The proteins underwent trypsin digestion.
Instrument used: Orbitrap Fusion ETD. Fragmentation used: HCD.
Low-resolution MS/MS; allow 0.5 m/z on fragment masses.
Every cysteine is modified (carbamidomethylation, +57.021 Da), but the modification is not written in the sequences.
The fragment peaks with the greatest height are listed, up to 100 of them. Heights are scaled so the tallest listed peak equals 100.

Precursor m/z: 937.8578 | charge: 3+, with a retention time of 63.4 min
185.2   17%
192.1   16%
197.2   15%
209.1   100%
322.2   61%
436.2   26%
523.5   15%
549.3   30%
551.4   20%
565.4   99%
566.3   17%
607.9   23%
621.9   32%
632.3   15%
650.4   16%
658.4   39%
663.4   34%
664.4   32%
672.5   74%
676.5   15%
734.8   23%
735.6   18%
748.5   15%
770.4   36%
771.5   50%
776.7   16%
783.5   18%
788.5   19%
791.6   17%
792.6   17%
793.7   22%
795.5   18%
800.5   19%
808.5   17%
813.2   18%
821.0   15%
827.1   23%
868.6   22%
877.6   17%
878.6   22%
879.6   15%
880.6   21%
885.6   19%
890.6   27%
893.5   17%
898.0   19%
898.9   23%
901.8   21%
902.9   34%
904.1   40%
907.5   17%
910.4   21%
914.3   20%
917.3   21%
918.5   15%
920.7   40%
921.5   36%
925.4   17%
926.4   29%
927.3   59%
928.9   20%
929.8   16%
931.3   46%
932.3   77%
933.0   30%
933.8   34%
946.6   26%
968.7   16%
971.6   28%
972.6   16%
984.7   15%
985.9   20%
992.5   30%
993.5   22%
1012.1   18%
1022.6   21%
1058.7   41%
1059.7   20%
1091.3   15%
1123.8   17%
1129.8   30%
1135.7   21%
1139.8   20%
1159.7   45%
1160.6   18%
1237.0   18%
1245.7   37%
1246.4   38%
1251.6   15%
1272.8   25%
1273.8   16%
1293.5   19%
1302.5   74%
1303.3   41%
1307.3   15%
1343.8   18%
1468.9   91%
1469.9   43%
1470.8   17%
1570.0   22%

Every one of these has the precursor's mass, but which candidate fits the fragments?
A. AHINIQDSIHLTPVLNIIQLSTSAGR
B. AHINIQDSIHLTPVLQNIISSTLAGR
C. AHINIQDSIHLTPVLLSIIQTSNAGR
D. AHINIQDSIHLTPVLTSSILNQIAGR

Option D: AHINIQDSIHLTPVLTSSILNQIAGR.

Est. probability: 0.99
Marked peaks: 658.4: y6, 771.5: y7, 971.6: y9, 1058.7: y10, 1159.7: y11, 1272.8: y12, 1468.9: y14, 734.8: y14++, 1570.0: y15, 1245.7: y23++, 1302.5: y24++, 322.2: b3, 436.2: b4, 549.3: b5, 992.5: b9, 1129.8: b10, 565.4: b10++, 621.9: b11++, 1343.8: b12, 672.5: b12++, 770.4: b14++, 827.1: b15++, 877.6: b16++, 776.7: y15-H2O++, 1012.1: b19-H2O++, 209.1: b2 or y4++, 868.6: b16-H2O++ or y24+++, 932.3: precursor-H2O+++, 972.6: y9 13C, 993.5: b9 13C, 1059.7: y10 13C, 1160.6: y11 13C, 1273.8: y12 13C, 1469.9: y14 13C